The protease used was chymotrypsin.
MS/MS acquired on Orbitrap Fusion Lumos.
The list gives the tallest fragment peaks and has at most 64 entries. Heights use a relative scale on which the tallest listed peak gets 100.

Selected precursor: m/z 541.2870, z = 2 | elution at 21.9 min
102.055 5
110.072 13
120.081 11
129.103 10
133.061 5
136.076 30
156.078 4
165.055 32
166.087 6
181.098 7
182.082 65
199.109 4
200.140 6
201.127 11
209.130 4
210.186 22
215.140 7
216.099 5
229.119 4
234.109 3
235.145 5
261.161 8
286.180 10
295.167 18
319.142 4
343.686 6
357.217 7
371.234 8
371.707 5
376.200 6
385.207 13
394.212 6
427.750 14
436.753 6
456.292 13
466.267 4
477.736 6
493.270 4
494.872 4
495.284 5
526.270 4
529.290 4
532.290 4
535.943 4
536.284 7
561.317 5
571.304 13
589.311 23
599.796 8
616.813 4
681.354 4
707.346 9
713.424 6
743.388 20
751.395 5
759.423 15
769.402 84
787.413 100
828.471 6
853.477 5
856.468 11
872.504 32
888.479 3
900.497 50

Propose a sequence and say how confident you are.
EVRGFPTIY (0.99)

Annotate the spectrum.
m/z 182.082: y1 +Y
m/z 295.167: y2 +I
m/z 493.270: y4 +PT
m/z 229.119: b2 +EV
m/z 589.311: b5 +RGF
m/z 343.686: b6^2 +P
m/z 787.413: b7 +T
m/z 394.212: b7^2
m/z 900.497: b8 +I
m/z 571.304: b5-H2O
m/z 769.402: b7-H2O
m/z 385.207: b7-H2O^2
m/z 102.055: a1
m/z 201.127: a2
m/z 561.317: a5
m/z 759.423: a7
m/z 872.504: a8
m/z 532.290: parent-H2O^2
m/z 181.098: int PT-H2O
m/z 199.109: int PT
m/z 215.140: int TI
m/z 120.081: immonium F
m/z 136.076: immonium Y

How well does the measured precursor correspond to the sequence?
The calculated m/z equals 541.2875; accordingly, the error equals -0.9 ppm.

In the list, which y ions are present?
y1, y2 and y4.